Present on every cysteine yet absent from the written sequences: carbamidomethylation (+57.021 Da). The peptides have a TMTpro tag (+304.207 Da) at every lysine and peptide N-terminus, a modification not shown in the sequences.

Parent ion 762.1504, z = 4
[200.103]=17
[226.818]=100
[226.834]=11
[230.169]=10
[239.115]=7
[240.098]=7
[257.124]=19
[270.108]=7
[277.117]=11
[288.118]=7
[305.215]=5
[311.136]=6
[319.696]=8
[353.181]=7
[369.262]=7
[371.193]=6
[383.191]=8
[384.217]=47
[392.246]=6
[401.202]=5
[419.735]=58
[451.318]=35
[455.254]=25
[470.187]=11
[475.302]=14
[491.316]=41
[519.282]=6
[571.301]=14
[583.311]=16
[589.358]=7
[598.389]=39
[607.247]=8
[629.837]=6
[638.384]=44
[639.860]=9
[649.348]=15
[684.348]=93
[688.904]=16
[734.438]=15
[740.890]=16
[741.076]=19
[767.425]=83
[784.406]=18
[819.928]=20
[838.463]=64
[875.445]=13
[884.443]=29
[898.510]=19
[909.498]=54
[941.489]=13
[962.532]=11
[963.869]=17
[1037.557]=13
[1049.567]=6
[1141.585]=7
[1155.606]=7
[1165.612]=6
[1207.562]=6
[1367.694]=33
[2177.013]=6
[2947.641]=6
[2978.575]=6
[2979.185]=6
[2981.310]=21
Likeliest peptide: SVFEAAQQIEASLPEGADHYFK (confident)
Modified residues: only the fixed ones
Formula: C126[13C]14H211N29[15N]4O42
Bond coverage: 17 of 21
Source protein: Adenylate cyclase, putative (cyaB, Q6MRJ8)
Species: Bdellovibrio bacteriovorus
Measured neutral mass: 3044.572 Da
Residues whose order the peaks leave open: P14-E15, G16-D18, H19-Y20
Explained peaks:
m/z 451.318: y1
m/z 598.389: y2
m/z 898.510: y4
m/z 1141.585: y7
m/z 571.301: y7^2
m/z 1367.694: y9
m/z 684.348: y9^2
m/z 740.890: y10^2
m/z 784.406: y11^2
m/z 819.928: y12^2
m/z 884.443: y13^2
m/z 392.246: b1
m/z 491.316: b2
m/z 638.384: b3
m/z 767.425: b4
m/z 838.463: b5
m/z 909.498: b6
m/z 1037.557: b7
m/z 1165.612: b8
m/z 875.445: y13-H2O^2
m/z 200.103: int. AQ
m/z 257.124: int. QQ
m/z 270.108: int. EAS-H2O
m/z 277.117: int. FE
m/z 288.118: int. EAS
m/z 311.136: int. YF
m/z 353.181: int. QIE-H2O
m/z 371.193: int. QIE
m/z 401.202: int. IEAS
m/z 470.187: int. PEGAD
m/z 607.247: int. PEGADH
m/z 305.215: tag ion

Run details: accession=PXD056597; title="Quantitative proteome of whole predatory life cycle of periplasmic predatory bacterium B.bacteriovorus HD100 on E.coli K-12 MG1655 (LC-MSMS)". Organism of origin: Bdellovibrio bacteriovorus HD100. Conditions of this sample: strain: HD100 and K-12 MG1655; material: cell pellet; genotype: wild type; medium: Ca/HEPES buffer. Proteolytic enzyme: trypsin. Instrument = Orbitrap Fusion Lumos.